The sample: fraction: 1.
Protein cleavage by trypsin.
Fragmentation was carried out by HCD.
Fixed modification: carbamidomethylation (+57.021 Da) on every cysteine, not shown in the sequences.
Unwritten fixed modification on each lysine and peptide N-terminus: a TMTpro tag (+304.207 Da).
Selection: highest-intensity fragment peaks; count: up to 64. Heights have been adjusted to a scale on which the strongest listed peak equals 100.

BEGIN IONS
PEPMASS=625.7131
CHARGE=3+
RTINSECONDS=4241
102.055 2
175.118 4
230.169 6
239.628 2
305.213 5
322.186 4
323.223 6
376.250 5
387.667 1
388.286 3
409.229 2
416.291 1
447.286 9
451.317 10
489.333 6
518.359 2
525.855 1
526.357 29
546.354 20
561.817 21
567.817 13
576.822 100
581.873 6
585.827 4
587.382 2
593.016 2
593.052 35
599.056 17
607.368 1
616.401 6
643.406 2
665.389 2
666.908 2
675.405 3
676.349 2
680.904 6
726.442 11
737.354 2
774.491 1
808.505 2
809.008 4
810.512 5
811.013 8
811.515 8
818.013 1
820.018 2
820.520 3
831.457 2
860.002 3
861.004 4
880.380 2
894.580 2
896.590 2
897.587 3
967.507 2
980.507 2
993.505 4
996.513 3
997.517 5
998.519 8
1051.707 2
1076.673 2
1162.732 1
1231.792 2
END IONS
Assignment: AAVPT[+79.9663]PAKK (0.99)
Modified residues: phosphorylation on T5 | Formula: C64[13C]21H147N14[15N]6O23P | Matched intensity: 32% | Bonds covered: 6 of 8 | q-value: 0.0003 | Precursor neutral mass: 1874.117 Da
Interpreted peaks:
- 593.052: prec-H3PO4^3+
- 526.357: y4^2+
- 546.354: b3
- 726.442: b5-H3PO4
- 451.317: y1
- 447.286: b2
- 616.401: y6-H3PO4^2+
- 376.250: b1
- 305.213: tag ion
- 665.389: y6^2+
- 643.406: b4
- 518.359: a3
- 1231.792: y6-H3PO4
- 1051.707: y4